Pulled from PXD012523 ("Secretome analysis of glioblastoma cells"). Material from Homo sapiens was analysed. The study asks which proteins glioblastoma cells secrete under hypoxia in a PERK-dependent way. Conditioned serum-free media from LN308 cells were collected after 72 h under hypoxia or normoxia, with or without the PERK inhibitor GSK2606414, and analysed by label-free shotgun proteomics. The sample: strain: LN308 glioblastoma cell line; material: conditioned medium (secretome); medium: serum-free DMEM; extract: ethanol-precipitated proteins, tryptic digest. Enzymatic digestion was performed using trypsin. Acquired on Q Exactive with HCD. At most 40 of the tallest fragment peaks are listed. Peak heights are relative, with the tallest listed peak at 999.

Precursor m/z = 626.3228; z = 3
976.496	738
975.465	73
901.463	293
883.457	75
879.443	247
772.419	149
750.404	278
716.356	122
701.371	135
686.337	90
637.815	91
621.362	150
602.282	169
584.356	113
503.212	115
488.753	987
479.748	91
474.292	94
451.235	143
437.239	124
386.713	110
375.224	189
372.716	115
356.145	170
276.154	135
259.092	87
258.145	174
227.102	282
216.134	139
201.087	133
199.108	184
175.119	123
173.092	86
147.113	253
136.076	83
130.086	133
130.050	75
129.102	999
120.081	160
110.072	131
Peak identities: 147.113: y1, 276.154: y2, 375.224: y3, 474.292: y4, 621.362: y5, 750.404: y6, 879.443: y7, 976.496: y8, 488.753: y8^2, 216.134: b2, 772.419: b7, 386.713: b7^2, 901.463: b8, 451.235: b8^2, 129.102: y1-18, 130.086: y1-17, 258.145: y2-18, 479.748: y8-18^2, 199.108: b2-17, 883.457: b8-18, 173.092: internal EA-28, 201.087: internal EA, 227.102: internal EP, 259.092: internal EE, 356.145: internal EPE, 503.212: internal PEEF, 602.282: internal PEEFV, 120.081: F immonium
Peptide: SKKVEEAEPEEFVVEK (0.99)
Modifications: none; Molecular formula: C83H133N19O30; Monoisotopic mass: 1875.9466 Da; Precursor error: -0.0 ppm; Intensity explained: 84%; Backbone bonds with an ion: 10 of 15; Protein: Chromobox protein homolog 3 (CBX3, Q13185); Location: 19-34; Species: Homo sapiens